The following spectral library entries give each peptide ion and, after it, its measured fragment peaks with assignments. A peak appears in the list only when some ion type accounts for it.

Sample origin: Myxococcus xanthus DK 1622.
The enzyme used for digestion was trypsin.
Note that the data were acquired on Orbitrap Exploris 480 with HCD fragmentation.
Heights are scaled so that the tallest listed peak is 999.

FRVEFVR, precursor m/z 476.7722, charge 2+
257.161 [138] [y2-NH3]
274.188 [88] [y2]
287.151 [638] [b2-NH3]
304.176 [199] [b2]
375.253 [76] [a3]
386.223 [72] [b3-NH3]
394.725 [244] [y6-NH3^2+]
403.241 [160] [b3]
421.258 [370] [y3]
467.762 [95] [precursor-H2O^2+]
468.258 [595] [precursor-NH3^2+]
532.289 [421] [b4]
550.301 [332] [y4]
649.368 [999] [y5]
651.361 [112] [a5]
679.358 [678] [b5]
750.430 [424] [a6]
778.422 [593] [b6]
788.446 [216] [y6-NH3]
P(correct): 0.98

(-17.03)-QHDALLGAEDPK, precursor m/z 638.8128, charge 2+
364.125 [416] [b3]
407.168 [111] [a4]
435.163 [999] [b4]
548.245 [563] [b5]
559.275 [68] [y5]
616.292 [493] [y6]
661.332 [163] [b6]
718.356 [90] [b7]
729.378 [384] [y7]
842.468 [140] [y8]
913.498 [98] [y9]
1028.528 [135] [y10]
1033.456 [214] [b10]
P(correct): 0.99

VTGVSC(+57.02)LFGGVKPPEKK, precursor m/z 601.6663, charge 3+
258.147 [177] [b3]
275.208 [189] [y2]
598.357 [647] [y5]
680.383 [129] [y12^2+]
715.378 [254] [y13-NH3^2+]
723.892 [844] [y13^2+]
726.444 [142] [y6]
801.937 [999] [y15^2+]
852.463 [548] [y16^2+]
939.568 [344] [y9]
1086.629 [283] [y10]
P(correct): 0.99

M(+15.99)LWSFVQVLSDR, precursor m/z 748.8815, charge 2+
261.126 [335] [b2]
377.179 [152] [y3]
383.208 [81] [b3-CH4SO]
447.205 [479] [b3]
490.260 [207] [y4]
516.228 [44] [b4-H2O]
534.239 [68] [b4]
589.330 [160] [y5]
700.370 [55] [y6-NH3]
716.377 [49] [b6-CH4SO]
716.878 [65] [precursor-CH4SO^2+]
717.382 [313] [y6]
816.456 [375] [y7]
963.520 [354] [y8]
1050.558 [999] [y9]
1219.601 [67] [y10-NH3]
1236.636 [964] [y10]
1349.724 [76] [y11]
P(correct): 0.99